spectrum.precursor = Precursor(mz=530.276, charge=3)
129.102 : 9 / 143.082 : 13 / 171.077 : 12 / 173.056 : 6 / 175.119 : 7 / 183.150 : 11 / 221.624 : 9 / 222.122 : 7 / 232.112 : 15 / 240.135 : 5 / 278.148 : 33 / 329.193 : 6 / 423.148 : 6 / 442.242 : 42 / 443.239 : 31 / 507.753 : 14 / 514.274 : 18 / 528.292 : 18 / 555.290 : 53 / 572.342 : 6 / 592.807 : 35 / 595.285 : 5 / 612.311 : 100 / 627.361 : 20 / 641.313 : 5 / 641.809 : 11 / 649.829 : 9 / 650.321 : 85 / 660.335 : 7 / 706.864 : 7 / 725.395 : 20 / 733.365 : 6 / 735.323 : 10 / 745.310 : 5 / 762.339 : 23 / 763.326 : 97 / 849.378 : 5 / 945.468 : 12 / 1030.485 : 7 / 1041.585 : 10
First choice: C[+57.0215]VC[+57.0215]KPGFILAPNGR, 90%
Molecular formula: C69H113N21O18S2 | Intensity explained: 14% | Backbone bonds with an ion: 6 of 13 | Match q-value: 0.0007 | Measured neutral mass: 1587.806 Da
Matched peaks:
129.102 : 9 n/a / 143.082 : 13 n/a / 171.077 : 12 n/a / 173.056 : 6 n/a / 175.119 : 7 y1 / 183.150 : 11 n/a / 221.624 : 9 n/a / 222.122 : 7 y4 2+ / 232.112 : 15 a2 / 240.135 : 5 n/a / 278.148 : 33 n/a / 329.193 : 6 n/a / 423.148 : 6 n/a / 442.242 : 42 n/a / 443.239 : 31 y4 / 507.753 : 14 n/a / 514.274 : 18 y5 / 528.292 : 18 n/a / 555.290 : 53 n/a / 572.342 : 6 n/a / 592.807 : 35 n/a / 595.285 : 5 n/a / 612.311 : 100 n/a / 627.361 : 20 y6 / 641.313 : 5 n/a / 641.809 : 11 n/a / 649.829 : 9 n/a / 650.321 : 85 n/a / 660.335 : 7 n/a / 706.864 : 7 n/a / 725.395 : 20 n/a / 733.365 : 6 n/a / 735.323 : 10 n/a / 745.310 : 5 n/a / 762.339 : 23 n/a / 763.326 : 97 n/a / 849.378 : 5 b7 / 945.468 : 12 n/a / 1030.485 : 7 n/a / 1041.585 : 10 y10

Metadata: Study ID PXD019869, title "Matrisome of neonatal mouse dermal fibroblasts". Sample origin: Mus musculus. Recorded for this sample: material: extracellular matrix deposited by neonatal dermal fibroblasts; genotype: Spag17 heterozygous; extract: decellularized matrix, urea solubilized, deglycosylated, Lys-C/trypsin digest. Protease used: trypsin. Instrument for these spectra: LTQ Orbitrap Velos.